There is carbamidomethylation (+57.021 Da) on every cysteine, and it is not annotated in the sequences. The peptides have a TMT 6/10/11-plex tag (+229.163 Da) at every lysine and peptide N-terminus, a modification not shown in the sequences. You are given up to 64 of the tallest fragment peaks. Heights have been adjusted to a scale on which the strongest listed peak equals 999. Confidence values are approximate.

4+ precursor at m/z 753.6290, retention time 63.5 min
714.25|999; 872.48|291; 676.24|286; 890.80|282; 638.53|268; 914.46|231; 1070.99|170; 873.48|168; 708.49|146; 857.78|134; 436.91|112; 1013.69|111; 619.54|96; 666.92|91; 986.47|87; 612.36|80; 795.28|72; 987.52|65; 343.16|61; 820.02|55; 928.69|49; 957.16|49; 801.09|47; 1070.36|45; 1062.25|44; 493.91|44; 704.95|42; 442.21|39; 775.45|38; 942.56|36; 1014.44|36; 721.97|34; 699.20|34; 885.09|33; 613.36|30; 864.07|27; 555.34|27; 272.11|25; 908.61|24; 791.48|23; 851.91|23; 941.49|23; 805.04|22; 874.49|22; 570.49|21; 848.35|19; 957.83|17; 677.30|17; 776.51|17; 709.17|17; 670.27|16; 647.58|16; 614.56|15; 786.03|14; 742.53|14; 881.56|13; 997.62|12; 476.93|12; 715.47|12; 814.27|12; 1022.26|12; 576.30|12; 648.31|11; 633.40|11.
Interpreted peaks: 272.11 = y2; 343.16 = y3; 436.91 = y8++; 442.21 = y4; 555.34 = y5; 612.36 = y6; 613.36 = y6 M+1; 619.54 = b18+++; 638.53 = b19+++; 676.24 = b20+++; 714.25 = b21+++; 775.45 = y7; 776.51 = y7 M+1; 857.78 = b25+++; 872.48 = y8; 873.48 = y8 M+1; 890.80 = b26+++; 914.46 = b27+++; 957.16 = b19++; 986.47 = y9; 987.52 = y9 M+1; 1013.69 = b20++; 1070.99 = b21++
Ranked matches:
1. TGSGGPGNHPHGPDASAEGLNPYGLVAPR (prob. 99%)
PTMs: only the fixed ones
Monoisotopic mass: 3010.4848 Da
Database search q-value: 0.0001
Protein match: Fermitin family homolog 3 (FERMT3, Q86UX7)
Position in protein: 482-510
Neutral mass: 3010.487 Da
Order not shown by the fragments: T1-E18, P28-R29

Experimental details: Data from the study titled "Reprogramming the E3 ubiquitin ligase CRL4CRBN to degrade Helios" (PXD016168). The sample analysed here came from Homo sapiens. Conditions of this sample: run type: fraction series; strain: Jurkat; material: cells; health: T-cell acute lymphoblastic leukemia cell line; time: 4 hours; tmt channels: vehicle (DMSO) x3, ALV1 1 µM, ALV2 1 µM; fraction: 6. Protease used: trypsin. Spectra were recorded on Orbitrap Fusion Lumos using CID fragmentation. Expect fragment mass errors of up to 0.5 m/z.